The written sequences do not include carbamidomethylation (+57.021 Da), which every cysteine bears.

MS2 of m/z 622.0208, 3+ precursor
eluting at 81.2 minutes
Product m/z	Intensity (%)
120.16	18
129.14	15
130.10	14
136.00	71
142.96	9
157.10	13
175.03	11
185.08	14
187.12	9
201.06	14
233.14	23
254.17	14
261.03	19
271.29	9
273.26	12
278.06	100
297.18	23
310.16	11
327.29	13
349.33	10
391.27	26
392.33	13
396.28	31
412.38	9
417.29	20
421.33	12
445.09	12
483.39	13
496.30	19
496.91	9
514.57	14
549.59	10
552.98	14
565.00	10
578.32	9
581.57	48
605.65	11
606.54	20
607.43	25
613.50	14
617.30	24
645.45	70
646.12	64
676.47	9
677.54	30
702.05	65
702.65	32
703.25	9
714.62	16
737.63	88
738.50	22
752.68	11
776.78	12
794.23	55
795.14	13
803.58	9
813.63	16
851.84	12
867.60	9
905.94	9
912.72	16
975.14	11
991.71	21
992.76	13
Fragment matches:
ion	m/z
y3 +VFR	421.33
y4 +K	549.59
y5 +G	606.54
y6 +A	677.54
y9 +SQV	991.71
y10++ +L	552.98
y11++ +G	581.57
y12++ +A	617.30
y13++ +G	645.45
y14++ +L	702.05
y15++ +A	737.63
y16++ +L	794.23
b3 +YNL	391.27
F immonium	120.16
y9 isotope	992.76
Plausible peptides:
1. YNLALGAGLSQVAGKVFR 99%
Chemical formula: C85H138N24O23
Theoretical neutral mass: 1863.0367 Da
Error: +2.1 ppm
Matched intensity: 37%
Backbone bonds with an ion: 12 of 17
Precursor neutral mass: 1863.041 Da

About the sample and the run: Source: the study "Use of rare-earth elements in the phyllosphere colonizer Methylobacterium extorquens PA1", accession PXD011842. The sample under study is from Methylorubrum extorquens PA1. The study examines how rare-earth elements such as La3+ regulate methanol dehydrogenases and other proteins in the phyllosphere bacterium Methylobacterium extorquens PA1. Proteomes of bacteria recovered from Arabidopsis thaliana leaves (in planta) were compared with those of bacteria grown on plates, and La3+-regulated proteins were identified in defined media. enzyme=trypsin. Peptides were fragmented with HCD and the spectra were recorded on Orbitrap Fusion. Fragment m/z values are accurate only to about 0.5.